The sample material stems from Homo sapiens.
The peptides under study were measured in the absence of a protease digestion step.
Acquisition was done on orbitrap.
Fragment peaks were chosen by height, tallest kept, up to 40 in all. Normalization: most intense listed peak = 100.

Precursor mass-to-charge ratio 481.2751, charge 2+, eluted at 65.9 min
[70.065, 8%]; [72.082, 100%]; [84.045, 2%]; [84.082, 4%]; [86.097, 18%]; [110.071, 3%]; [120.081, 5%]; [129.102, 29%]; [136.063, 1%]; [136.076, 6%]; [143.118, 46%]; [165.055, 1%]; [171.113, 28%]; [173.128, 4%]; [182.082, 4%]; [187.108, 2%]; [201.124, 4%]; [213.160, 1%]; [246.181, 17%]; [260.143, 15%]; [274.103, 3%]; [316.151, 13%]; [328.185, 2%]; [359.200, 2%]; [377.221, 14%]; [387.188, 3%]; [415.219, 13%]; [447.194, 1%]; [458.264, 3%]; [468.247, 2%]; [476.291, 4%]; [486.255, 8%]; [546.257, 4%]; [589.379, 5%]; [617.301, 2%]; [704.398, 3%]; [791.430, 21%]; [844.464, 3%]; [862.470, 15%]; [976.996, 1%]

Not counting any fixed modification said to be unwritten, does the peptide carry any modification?
No modifications to list.

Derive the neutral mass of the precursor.
Result 960.536 Da; calc: (m/z − 1.00728) × 2.

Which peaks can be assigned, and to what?
* 246.181 = y(2) +KV
* 377.221 = y(3) +M
* 476.291 = y(4) +V
* 589.379 = y(5) +L
* 704.398 = y(6) +D
* 791.430 = y(7) +S
* 862.470 = y(8) +A
* 171.113 = b(2) +VA
* 486.255 = b(5) +SDL
* 844.464 = b(8) +VMK
* 468.247 = b(5)-H2O
* 143.118 = a(2)
* 458.264 = a(5)
* 213.160 = int(LV)
* 260.143 = int(MK)
* 274.103 = int(ASD)
* 316.151 = int(SDL)
* 328.185 = int(DLV)
* 387.188 = int(ASDL)
* 415.219 = int(SDLV)
* 72.082 = imm(V)
* 84.082 = imm(K-NH3)
* 86.097 = imm(L/I)

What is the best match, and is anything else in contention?
VASDLVMKV
Estimated probability: 99%

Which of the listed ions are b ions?
b2, b5 and b8.

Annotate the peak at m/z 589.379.
The ion y(5) gives the peak at m/z 589.379; it corresponds to the last 5 residues (LVMKV), charge 1+.